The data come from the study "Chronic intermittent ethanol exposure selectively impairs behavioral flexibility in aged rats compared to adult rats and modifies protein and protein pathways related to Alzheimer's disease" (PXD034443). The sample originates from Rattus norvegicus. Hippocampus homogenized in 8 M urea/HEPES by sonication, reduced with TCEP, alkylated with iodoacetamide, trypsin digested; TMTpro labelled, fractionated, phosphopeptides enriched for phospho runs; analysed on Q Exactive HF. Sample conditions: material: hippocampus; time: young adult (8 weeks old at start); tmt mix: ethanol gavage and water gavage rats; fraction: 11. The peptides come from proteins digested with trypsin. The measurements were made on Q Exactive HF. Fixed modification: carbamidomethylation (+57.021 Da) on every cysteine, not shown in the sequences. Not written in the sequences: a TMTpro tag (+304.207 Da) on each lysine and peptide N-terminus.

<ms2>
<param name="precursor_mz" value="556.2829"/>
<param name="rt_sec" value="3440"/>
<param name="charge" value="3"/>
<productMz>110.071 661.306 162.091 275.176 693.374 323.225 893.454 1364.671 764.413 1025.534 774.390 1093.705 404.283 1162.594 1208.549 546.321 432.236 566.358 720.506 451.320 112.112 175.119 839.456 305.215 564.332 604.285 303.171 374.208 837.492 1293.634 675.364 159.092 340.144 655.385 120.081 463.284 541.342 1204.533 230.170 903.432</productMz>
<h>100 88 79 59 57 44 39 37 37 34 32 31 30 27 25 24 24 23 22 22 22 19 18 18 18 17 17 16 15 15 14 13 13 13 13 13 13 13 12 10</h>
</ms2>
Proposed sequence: SATEAELGGDAWR, 99%
Modifications: only the fixed ones; Elemental formula: C65[13C]7H112N18[15N]2O25; Calculated monoisotopic mass: 1665.8283 Da; Precursor mass error: -0.9 ppm; Intensity explained: 37%; Bond coverage: 9 of 12; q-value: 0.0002; Source protein: DNA topoisomerase (Top3b, D4A9Z2); Protein positions: 395-407
Explained peaks: 159.092 is Imm-W | 175.119 is y(1) | 305.215 is tag ion | 432.236 is y(3) | 463.284 is b(2) | 546.321 is b(3)-18 | 564.332 is b(3) | 604.285 is y(5) | 661.306 is y(6) | 675.364 is b(4)-18 | 693.374 is b(4) | 764.413 is b(5) | 774.390 is y(7) | 893.454 is b(6) | 903.432 is y(8)